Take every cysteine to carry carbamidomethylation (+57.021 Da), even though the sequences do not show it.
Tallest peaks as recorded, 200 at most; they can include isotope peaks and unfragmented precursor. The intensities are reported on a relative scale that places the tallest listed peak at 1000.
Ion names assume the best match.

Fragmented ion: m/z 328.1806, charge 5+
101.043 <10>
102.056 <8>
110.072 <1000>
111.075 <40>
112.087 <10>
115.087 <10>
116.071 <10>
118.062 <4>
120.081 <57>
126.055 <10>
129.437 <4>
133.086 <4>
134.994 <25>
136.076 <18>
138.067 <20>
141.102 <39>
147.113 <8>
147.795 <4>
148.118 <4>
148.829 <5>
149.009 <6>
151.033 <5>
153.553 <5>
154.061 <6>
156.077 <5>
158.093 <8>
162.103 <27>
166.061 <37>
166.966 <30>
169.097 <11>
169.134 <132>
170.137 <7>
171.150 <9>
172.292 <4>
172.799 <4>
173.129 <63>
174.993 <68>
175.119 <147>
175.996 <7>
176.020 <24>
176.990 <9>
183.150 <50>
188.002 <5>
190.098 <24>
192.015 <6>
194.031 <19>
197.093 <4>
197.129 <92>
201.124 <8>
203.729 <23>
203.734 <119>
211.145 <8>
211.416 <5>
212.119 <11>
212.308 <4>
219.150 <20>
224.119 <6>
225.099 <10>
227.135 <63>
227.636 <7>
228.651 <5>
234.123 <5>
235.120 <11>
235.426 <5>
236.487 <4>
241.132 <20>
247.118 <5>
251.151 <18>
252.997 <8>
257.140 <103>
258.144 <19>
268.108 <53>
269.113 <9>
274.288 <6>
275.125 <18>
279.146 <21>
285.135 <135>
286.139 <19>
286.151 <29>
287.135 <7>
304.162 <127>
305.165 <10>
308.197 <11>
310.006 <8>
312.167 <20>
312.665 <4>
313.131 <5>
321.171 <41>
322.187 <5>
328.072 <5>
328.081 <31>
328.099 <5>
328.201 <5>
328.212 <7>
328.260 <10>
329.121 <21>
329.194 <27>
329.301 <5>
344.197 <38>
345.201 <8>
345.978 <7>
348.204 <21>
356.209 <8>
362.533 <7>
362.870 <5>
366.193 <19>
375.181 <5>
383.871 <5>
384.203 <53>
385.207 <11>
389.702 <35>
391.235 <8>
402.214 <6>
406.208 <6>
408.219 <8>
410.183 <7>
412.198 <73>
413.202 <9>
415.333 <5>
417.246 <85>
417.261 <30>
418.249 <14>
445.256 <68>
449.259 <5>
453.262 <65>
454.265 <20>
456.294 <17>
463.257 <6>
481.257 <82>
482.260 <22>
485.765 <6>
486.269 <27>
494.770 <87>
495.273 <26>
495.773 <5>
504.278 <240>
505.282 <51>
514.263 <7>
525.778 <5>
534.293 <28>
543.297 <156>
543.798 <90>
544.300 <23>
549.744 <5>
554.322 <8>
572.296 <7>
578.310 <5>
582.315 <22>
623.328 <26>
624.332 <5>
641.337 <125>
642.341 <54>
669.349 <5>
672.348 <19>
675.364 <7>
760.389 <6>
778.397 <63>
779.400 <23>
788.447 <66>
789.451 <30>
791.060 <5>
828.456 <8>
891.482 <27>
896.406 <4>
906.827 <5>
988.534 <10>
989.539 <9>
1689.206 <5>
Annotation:
175.119 y1 +R
304.162 y2 +E
417.246 y3 +L
504.278 y4 +S
641.337 y5 +H
321.171 y5++
778.397 y6 +H
389.702 y6++
891.482 y7 +I
988.534 y8 +P
494.770 y8++
543.297 y9++ +P
362.533 y9+++
408.219 y10+++ +H
169.097 b2 +AP
158.093 y1-NH3
286.151 y2-H2O
287.135 y2-NH3
486.269 y4-H2O
623.328 y5-H2O
312.167 y5-H2O++
760.389 y6-H2O
485.765 y8-H2O++
141.102 a2
169.134 PV-CO internal
173.129 SL-CO internal
183.150 PI-CO internal
197.129 PV internal
201.124 SL internal
211.145 PI internal
225.099 HS internal
235.120 HP internal
251.151 IH internal
257.140 FH-CO internal
275.125 HH internal
285.135 FH internal
308.197 PPI internal
344.197 PVF internal
348.204 PIH internal
384.203 VFH internal
445.256 HPPI internal
481.257 PVFH internal
572.296 PIHHS internal
578.310 PVFHP internal
582.315 PPIHH internal
669.349 PPIHHS internal
675.364 PVFHPP internal
102.056 Imm-E
110.072 Imm-H
112.087 Imm-R-NH3
120.081 Imm-F
111.075 Imm-H isotope
170.137 PV-CO internal isotope
258.144 FH-CO internal isotope
286.139 FH internal isotope
305.165 y2 isotope
312.665 y5-H2O++ isotope
345.201 PVF internal isotope
362.870 y9+++ isotope
385.207 VFH internal isotope
418.249 y3 isotope
482.260 PVFH internal isotope
495.273 y8++ isotope
495.773 y8++ 2nd isotope
505.282 y4 isotope
543.798 y9++ isotope
544.300 y9++ 2nd isotope
624.332 y5-H2O isotope
642.341 y5 isotope
779.400 y6 isotope
989.539 y8 isotope
Best candidate: APVFHPPIHHSLER (0.99)
Theoretical neutral mass: 1635.8634 Da; Cleavages seen: 11 of 13; From protein: Probable JmjC domain-containing histone demethylation protein 2C (JMJD1C, Q15652); Protein positions: 1206-1219; Precursor neutral mass: 1635.867 Da

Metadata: Organism of origin: Homo sapiens. Sample details: strain: U2OS; material: cells; method: Q Exactive HF; fraction: F2. Protease used: trypsin. Method used for fragmentation: HCD.